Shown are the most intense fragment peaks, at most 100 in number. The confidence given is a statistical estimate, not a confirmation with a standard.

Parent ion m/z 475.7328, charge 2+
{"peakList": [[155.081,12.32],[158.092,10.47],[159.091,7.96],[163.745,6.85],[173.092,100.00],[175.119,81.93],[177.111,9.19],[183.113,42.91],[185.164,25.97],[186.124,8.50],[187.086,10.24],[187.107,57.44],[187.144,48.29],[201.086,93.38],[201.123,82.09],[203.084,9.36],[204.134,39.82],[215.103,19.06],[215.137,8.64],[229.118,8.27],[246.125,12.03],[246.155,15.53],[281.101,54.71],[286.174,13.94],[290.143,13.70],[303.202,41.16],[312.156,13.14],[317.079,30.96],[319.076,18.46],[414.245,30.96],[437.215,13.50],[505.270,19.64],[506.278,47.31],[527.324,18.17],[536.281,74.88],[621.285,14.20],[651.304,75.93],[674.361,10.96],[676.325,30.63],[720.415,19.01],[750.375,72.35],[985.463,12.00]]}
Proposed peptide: AEVDVFDR
Confidence: 0.99
Calculated mass: 949.4505 Da
Precursor error: +0.6 ppm
Matched intensity: 53%
Protein: Dihydroorotase (pyrC, P72170)
Residues: 143-150
Precursor neutral mass: 949.451 Da
Order not shown by the fragments: A1-E2
Peak labels:
- 173.092: a2+
- 201.086: b2+
- 201.123: internal-EV-CO
- 175.119: y1+
- 651.304: y5+
- 536.281: y4+
- 750.375: y6+
- 187.107: internal-VD-CO
- 215.103: internal-VD
- 290.143: y2+
- 437.215: y3+
- 158.092: y1-NH3+
- 229.118: internal-EV

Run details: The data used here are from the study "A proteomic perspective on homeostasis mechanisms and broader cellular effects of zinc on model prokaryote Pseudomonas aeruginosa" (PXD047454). The sample was sourced from Pseudomonas aeruginosa PAO1. Cell pellets lysed in HEPES/SDS, benzonase, DTT/iodoacetamide, magnetic bead (SP3-like) clean-up, trypsin digestion; C18 nanoLC 240-min gradient on Q Exactive, DDA top10 and DIA 24 m/z windows. Experimental condition: material: cells; medium: M9 minimal medium; time: 16 h (mid-log phase). For digestion, trypsin was used. The spectra were recorded on Q Exactive.